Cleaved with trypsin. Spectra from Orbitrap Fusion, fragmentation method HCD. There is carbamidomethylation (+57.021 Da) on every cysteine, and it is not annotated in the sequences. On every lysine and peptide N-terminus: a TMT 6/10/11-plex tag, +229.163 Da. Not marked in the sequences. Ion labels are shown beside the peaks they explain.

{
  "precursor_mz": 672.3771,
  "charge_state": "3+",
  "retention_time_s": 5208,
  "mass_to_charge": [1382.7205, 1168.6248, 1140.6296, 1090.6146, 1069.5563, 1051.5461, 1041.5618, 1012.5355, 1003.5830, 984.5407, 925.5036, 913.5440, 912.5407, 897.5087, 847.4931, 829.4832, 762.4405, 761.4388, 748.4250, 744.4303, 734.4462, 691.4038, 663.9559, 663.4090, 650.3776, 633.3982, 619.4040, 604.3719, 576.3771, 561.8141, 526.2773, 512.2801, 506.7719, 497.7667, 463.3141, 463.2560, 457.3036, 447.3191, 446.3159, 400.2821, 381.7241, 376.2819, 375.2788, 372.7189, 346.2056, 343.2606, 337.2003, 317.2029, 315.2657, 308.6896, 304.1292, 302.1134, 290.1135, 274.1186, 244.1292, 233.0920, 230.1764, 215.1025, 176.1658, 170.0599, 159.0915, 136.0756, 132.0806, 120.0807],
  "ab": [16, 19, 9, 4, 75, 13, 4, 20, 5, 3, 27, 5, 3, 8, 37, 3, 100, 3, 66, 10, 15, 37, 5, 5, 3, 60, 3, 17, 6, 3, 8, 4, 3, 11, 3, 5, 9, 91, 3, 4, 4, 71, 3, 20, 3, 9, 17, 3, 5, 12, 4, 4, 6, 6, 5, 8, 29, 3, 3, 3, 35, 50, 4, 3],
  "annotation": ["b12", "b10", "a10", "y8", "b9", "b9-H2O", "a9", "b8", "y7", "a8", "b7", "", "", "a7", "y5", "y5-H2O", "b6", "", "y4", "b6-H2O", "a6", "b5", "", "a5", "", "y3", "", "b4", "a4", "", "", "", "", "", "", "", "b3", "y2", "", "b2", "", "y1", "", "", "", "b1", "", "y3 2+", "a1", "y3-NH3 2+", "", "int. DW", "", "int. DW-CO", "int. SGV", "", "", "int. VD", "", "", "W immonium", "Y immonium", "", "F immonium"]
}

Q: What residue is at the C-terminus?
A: K, that is, lysine.

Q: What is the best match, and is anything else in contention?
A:
1. IGGFSAYSGVVDWAK	99%

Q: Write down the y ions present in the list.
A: y1, y2, y3, y4, y5, y7 and y8.

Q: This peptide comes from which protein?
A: Serine hydroxymethyltransferase (glyA, Q8XA55), residues 171 to 185.

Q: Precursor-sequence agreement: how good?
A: The calculated value is m/z 672.3716, and the resulting error is +8.2 ppm.